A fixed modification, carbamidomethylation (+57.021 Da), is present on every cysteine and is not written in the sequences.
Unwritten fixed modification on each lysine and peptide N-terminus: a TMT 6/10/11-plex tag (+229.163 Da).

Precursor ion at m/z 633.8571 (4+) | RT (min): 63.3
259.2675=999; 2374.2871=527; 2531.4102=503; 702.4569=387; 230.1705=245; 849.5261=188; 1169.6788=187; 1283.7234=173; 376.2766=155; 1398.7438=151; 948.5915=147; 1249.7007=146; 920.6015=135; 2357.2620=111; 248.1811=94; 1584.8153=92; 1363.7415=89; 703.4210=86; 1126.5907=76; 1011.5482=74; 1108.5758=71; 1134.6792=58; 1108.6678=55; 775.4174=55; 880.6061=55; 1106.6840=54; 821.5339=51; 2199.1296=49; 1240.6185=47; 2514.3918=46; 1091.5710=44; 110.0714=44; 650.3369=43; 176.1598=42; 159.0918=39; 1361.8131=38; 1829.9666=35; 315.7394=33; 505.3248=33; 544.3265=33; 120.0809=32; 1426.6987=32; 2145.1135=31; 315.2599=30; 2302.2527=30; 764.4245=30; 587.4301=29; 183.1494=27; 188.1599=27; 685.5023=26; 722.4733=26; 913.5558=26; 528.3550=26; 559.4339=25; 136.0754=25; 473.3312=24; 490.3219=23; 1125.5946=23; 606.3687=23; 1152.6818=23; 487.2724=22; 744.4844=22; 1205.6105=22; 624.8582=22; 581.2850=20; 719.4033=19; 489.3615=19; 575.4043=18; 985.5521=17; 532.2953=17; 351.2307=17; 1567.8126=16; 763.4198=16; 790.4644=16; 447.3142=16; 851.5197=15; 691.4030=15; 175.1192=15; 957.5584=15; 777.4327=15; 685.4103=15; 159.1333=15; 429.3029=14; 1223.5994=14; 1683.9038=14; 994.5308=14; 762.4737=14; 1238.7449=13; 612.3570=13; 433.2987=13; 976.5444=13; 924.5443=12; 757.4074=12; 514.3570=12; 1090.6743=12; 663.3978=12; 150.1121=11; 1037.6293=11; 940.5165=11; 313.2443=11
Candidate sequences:
1. KDFVWN[Deamidated]NCEFKK: favoured, 80%
2. KDFVWNN[Deamidated]CEFKK: outside chance, 15%
Protein: Fatty-acid peroxygenase (cypC, O31440) | Residues: 299-310 | Taxon: Bacillus subtilis | Precursor neutral mass: 2531.399 Da
Annotation, taking the likeliest candidate: 120.0809 [imm. F], 159.0918 [imm. W], 230.1705 [cleaved tag], 376.2766 [y1], 505.3248 [y4^2], 559.4339 [a1], 587.4301 [b1], 702.4569 [b2], 821.5339 [a3], 849.5261 [b3], 880.6061 [y3], 920.6015 [a4], 948.5915 [b4], 1106.6840 [a5], 1134.6792 [b5], 1169.6788 [y5], 1249.7007 [b6], 1283.7234 [y6], 1363.7415 [b7], 1398.7438 [y7], 1567.8126 [y8-17], 1584.8153 [y8], 1683.9038 [y9]

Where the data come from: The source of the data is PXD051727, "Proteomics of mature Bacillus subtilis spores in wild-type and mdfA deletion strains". The sample analysed here came from Bacillus subtilis PY79. Recorded for this sample: strain: PY79; material: mature spores; extract: high pH reversed-phase peptide fraction; fraction: 6. The protease used was trypsin. Mass spectrometer used: Orbitrap Fusion.